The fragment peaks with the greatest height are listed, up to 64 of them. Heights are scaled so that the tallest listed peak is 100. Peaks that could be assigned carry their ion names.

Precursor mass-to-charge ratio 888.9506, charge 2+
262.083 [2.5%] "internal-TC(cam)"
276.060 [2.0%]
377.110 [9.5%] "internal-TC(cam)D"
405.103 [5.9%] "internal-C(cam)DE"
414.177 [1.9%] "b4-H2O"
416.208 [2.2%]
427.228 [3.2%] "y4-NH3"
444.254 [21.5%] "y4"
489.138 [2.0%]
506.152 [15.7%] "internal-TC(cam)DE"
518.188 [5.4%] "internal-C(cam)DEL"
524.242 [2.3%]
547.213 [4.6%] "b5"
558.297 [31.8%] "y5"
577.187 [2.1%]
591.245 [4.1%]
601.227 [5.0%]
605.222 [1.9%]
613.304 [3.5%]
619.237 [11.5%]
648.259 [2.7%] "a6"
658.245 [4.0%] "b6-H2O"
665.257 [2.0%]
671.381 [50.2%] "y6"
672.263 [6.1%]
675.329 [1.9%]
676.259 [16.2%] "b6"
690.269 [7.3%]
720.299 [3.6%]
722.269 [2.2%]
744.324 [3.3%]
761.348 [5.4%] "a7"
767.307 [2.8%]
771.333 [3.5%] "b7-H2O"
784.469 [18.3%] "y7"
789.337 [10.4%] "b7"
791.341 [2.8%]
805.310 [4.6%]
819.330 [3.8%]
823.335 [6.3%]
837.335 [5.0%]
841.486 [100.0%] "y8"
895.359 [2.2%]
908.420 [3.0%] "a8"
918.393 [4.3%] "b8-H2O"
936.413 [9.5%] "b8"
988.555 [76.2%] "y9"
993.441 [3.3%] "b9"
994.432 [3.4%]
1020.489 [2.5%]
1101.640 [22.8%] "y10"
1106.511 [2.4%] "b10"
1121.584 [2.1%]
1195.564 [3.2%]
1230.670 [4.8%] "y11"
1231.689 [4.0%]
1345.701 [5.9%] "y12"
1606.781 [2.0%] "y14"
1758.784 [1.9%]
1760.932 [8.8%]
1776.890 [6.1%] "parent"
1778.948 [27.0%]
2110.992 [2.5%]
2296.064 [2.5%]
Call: AVTC(cam)DELFGIINPATR (prob. 0.99)
Chemical formula: C77H125N21O25S
Theoretical neutral mass: 1775.8876 Da
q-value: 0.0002
From protein: Dynein axonemal heavy chain 17 (Dnah17, Q69Z23)
Residues: 2145-2160
Species: Mus musculus
Observed mass: 1775.887 Da

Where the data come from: The sample material stems from Mus musculus. Proteins were cut into peptides with trypsin. Data acquired on timsTOF Pro. Note that fragments of known charge are reported as if singly charged.